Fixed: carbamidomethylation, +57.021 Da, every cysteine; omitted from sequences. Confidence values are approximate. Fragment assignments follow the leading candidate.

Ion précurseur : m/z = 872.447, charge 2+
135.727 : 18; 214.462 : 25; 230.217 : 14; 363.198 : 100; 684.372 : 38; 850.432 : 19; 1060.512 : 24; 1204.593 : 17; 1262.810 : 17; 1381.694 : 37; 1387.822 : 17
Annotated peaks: 363.198 = y3, 684.372 = b6, 1060.512 = y10, 1381.694 = b13
Best candidate: IGRIEDVTPTPSDSTR (tentative, 60%) / other (tentative, 40%)
Observed mass: 1742.879 Da

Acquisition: Origin (species): Aspergillus brasiliensis CBS 101740. Experimental condition: strain: CBS 101740; material: conidia; treatment: pulsed light; dose: 1.24 J/cm2. Peptides were produced with trypsin as the protease. The experiment used Q Exactive HF as its mass spectrometer.